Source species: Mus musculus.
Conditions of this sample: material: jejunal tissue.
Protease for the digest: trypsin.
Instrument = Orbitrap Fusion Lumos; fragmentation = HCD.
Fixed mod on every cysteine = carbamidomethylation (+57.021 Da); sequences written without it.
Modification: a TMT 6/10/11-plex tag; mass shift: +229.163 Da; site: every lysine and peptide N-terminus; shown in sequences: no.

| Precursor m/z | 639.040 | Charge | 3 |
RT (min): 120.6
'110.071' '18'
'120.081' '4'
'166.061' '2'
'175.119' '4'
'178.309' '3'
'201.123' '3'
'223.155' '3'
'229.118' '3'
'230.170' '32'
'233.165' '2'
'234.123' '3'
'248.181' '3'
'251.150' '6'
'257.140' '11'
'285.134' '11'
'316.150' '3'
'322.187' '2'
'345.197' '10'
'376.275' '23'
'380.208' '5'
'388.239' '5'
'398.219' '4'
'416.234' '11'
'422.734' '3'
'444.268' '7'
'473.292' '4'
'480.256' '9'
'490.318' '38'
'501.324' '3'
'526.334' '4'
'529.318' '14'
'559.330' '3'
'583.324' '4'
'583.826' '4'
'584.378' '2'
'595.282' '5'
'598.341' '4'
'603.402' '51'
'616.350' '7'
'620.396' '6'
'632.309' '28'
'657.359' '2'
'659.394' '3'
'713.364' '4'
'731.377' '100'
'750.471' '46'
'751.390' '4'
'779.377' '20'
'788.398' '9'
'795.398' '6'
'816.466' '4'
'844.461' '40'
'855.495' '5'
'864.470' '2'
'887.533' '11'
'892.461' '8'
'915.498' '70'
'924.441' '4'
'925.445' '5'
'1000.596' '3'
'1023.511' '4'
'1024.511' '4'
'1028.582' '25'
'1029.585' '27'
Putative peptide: DALSDLALHFLNK - confident, 99%
Chemical formula: C82[13C]8H145N19[15N]2O24; Theoretical neutral mass: 1914.0980 Da; Matched intensity: 79%; Bond coverage: 12 of 12; Protein match: T-complex protein 1 subunit delta (Cct4, P80315); Species: Mus musculus; Order not shown by the fragments: none
What each peak is:
'110.071' '18' = immonium H
'120.081' '4' = immonium F
'166.061' '2' = ?
'175.119' '4' = ?
'178.309' '3' = ?
'201.123' '3' = int LS
'223.155' '3' = int LH-28
'229.118' '3' = int DL
'230.170' '32' = intact tag
'233.165' '2' = ?
'234.123' '3' = ?
'248.181' '3' = ?
'251.150' '6' = int LH
'257.140' '11' = int HF-28
'285.134' '11' = int HF
'316.150' '3' = int LSD
'322.187' '2' = int ALH
'345.197' '10' = b1
'376.275' '23' = y1
'380.208' '5' = ?
'388.239' '5' = a2
'398.219' '4' = int LHF
'416.234' '11' = b2
'422.734' '3' = ?
'444.268' '7' = y5(2+)
'473.292' '4' = y2-17
'480.256' '9' = ?
'490.318' '38' = y2
'501.324' '3' = a3
'526.334' '4' = ?
'529.318' '14' = b3
'559.330' '3' = ?
'583.324' '4' = b9(2+)
'583.826' '4' = b9(2+) M+1
'584.378' '2' = ?
'595.282' '5' = ?
'598.341' '4' = b4-18
'603.402' '51' = y3
'616.350' '7' = b4
'620.396' '6' = ?
'632.309' '28' = ?
'657.359' '2' = ?
'659.394' '3' = ?
'713.364' '4' = b5-18
'731.377' '100' = b5
'750.471' '46' = y4
'751.390' '4' = ?
'779.377' '20' = ?
'788.398' '9' = ?
'795.398' '6' = ?
'816.466' '4' = a6
'844.461' '40' = b6
'855.495' '5' = ?
'864.470' '2' = ?
'887.533' '11' = y5
'892.461' '8' = ?
'915.498' '70' = b7
'924.441' '4' = ?
'925.445' '5' = ?
'1000.596' '3' = ?
'1023.511' '4' = ?
'1024.511' '4' = ?
'1028.582' '25' = b8
'1029.585' '27' = b8 M+1